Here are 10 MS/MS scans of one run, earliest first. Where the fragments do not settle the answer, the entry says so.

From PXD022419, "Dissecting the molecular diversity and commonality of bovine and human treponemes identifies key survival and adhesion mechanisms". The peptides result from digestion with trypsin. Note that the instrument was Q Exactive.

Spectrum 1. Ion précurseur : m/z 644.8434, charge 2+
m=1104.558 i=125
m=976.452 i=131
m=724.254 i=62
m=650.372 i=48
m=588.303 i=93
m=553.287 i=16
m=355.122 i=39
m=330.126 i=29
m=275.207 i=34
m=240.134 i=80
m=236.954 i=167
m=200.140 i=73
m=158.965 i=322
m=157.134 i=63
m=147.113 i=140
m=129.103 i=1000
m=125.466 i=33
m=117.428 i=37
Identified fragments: none made
Leading candidate: no reliable match

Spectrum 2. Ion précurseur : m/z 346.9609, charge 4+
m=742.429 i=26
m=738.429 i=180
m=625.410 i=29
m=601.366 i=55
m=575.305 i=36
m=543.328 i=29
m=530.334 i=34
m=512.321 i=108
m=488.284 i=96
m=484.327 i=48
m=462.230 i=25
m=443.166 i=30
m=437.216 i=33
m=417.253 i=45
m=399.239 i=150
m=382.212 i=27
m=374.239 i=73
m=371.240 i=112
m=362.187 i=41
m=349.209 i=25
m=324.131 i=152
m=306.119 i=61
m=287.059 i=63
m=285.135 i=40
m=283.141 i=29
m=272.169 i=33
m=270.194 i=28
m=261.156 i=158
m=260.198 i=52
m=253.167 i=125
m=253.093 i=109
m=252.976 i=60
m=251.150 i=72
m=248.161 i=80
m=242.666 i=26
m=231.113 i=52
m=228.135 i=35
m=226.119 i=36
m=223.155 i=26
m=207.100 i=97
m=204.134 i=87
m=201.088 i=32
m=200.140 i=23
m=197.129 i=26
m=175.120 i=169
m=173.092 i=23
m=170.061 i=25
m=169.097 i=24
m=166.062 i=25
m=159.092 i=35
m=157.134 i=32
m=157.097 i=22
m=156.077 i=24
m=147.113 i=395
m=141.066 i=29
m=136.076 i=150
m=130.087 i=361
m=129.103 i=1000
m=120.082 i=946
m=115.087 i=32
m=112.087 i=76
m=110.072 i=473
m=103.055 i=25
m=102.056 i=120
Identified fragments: 147.113: y1 +K; 260.198: y2 +L; 374.239: y3 +N; 270.194: b2 +IR; 399.239: b3 +E; 512.321: b4 +L; 625.410: b5 +I; 129.103: y1-H2O; 130.087: y1-NH3; 253.167: b2-NH3; 382.212: b3-NH3; 371.240: a3; 484.327: a4; 102.056: imm. E; 112.087: imm. R-NH3
Leading candidate: IRELIKEENLK
Estimated confidence: probable
Monoisotopic mass: 1383.8086 Da; Order taken from the database: I1-R2, K6-E8
Probably co-isolated: IADHLNLGGK, charge 3, m/z 346.53; its peaks: 204.134: y2; 261.156: y3; 437.216: b4; 488.284: y5; 601.366: y6; 738.429: y7

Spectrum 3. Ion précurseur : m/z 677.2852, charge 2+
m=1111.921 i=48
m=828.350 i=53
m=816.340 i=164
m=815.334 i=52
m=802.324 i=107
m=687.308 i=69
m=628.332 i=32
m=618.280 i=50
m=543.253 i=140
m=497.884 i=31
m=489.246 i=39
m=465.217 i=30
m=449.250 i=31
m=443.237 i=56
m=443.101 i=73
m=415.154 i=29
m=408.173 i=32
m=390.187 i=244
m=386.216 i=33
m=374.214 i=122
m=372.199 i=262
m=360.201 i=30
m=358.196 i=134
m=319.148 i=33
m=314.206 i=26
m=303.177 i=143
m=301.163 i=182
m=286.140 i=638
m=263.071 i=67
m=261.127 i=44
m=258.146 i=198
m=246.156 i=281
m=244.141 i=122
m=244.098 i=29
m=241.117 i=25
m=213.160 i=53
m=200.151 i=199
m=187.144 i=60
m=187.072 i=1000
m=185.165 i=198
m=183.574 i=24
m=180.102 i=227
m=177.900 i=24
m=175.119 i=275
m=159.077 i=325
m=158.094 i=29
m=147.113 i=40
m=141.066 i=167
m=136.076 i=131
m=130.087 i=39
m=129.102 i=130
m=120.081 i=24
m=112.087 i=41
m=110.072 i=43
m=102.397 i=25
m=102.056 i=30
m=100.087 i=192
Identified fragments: none made
Leading candidate: unidentified

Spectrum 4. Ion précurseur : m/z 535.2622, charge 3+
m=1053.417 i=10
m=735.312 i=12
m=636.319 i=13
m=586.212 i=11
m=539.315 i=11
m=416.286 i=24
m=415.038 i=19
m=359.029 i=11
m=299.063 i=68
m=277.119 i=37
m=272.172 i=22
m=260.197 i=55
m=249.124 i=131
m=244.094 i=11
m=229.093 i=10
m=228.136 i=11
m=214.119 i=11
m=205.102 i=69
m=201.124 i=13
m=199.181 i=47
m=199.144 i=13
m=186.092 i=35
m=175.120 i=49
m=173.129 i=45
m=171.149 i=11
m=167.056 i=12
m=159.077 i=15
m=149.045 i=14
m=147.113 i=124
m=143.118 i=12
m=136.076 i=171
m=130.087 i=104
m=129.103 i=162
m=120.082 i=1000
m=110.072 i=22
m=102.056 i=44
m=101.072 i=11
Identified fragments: none made
Leading candidate: no peptide assigned

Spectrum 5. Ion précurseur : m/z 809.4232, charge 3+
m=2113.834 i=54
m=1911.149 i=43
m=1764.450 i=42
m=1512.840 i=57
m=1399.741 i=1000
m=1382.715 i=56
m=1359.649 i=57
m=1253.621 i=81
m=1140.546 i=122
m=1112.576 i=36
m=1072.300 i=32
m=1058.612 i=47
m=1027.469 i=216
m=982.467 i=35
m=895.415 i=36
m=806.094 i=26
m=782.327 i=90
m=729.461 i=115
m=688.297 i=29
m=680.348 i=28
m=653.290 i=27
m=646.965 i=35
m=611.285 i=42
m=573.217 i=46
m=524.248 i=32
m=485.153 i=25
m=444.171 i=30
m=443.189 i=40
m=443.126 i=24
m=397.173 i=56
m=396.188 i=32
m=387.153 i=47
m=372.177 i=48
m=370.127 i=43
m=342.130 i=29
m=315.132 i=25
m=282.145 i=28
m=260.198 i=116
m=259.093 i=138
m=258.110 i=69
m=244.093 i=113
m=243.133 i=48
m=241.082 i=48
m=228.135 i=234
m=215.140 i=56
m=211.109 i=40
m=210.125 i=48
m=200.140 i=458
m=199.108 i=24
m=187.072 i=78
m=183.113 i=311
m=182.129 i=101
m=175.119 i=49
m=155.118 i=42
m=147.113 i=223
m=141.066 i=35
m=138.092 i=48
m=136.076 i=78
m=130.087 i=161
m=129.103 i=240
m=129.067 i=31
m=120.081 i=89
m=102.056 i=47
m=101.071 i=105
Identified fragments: none made
Leading candidate: none found

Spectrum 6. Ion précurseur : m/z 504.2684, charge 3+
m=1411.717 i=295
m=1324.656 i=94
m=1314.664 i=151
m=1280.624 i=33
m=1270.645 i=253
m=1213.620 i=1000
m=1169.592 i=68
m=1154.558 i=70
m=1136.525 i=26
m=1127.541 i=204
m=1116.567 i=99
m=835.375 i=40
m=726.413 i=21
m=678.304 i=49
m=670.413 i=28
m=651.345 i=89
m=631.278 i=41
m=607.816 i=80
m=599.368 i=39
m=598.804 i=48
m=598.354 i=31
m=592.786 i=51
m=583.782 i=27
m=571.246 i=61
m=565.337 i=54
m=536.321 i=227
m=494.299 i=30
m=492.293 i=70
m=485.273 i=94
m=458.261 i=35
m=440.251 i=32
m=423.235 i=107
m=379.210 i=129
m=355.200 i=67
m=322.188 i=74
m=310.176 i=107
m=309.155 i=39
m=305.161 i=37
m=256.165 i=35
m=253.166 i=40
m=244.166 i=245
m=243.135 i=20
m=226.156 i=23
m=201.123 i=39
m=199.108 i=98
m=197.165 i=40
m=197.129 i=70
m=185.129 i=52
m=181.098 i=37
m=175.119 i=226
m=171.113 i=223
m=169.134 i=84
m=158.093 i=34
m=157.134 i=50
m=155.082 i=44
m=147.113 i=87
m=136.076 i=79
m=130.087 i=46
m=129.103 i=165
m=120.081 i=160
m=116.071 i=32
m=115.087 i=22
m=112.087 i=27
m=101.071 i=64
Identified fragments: none made
Leading candidate: not identified

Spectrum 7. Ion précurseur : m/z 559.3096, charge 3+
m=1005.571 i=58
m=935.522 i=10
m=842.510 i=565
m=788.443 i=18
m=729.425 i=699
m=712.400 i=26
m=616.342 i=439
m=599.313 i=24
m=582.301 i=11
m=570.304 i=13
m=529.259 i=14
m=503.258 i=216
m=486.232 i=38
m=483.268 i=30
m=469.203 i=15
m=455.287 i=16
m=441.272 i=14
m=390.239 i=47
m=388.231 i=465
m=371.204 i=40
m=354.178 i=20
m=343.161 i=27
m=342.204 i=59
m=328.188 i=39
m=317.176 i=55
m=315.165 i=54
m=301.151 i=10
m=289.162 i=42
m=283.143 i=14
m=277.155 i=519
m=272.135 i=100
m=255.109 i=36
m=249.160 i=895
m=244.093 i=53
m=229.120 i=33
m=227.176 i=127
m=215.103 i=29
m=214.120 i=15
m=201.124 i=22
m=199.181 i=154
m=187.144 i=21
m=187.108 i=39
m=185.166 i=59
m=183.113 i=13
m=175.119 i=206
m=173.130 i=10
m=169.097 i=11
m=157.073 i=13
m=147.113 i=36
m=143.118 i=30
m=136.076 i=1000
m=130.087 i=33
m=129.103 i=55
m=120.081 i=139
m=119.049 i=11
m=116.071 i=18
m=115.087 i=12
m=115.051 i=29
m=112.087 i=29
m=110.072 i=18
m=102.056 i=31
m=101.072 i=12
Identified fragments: none made
Leading candidate: not identified
Some peaks fit a peptide that may have been co-isolated: LYILLDVNR, charge 2, m/z 559.84; its peaks: 175.119: y1; 277.155: b2; 289.162: y2; 388.231: y3; 390.239: b3; 503.258: y4; 616.342: y5; 729.425: y6; 842.510: y7; 1005.571: y8

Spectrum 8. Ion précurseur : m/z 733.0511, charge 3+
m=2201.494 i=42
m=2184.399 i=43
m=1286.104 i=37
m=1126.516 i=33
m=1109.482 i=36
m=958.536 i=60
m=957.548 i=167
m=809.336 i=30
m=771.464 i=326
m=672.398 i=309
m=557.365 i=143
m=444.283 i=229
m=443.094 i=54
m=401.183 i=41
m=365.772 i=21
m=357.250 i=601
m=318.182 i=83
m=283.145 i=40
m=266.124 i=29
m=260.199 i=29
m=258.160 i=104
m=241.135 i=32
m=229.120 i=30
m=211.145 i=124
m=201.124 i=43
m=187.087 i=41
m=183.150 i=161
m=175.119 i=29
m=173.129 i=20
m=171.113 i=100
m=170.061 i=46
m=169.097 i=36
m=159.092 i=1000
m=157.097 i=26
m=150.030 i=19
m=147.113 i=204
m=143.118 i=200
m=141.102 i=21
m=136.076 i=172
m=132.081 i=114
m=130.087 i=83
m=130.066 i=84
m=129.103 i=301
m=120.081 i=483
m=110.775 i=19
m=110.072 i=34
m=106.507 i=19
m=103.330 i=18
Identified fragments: none made
Leading candidate: no reliable match
Some peaks fit a peptide that may have been co-isolated: GLFYKEEDGSIWVDLSPIK, charge 3, m/z 732.72; its peaks: 147.113: y1; 171.113: b2; 260.199: y2; 318.182: b3; 357.250: y3; 444.283: y4; 557.365: y5; 771.464: y7

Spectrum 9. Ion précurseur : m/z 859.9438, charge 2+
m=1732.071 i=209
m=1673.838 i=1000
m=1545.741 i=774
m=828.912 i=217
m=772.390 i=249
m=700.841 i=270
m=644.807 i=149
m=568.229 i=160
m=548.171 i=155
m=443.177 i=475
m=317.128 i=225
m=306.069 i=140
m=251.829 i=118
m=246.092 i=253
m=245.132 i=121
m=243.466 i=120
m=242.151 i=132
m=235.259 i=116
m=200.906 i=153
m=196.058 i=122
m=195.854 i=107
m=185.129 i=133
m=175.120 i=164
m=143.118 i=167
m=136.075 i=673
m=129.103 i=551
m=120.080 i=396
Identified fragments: none made
Leading candidate: no confident match

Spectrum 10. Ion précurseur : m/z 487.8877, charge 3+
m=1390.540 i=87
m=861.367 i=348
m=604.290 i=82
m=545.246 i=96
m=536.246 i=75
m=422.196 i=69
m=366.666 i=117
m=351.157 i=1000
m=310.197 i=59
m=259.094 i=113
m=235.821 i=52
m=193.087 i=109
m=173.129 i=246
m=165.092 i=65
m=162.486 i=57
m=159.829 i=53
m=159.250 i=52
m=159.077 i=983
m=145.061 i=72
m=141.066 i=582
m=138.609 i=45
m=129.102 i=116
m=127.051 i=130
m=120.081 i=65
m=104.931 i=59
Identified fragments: none made
Leading candidate: none found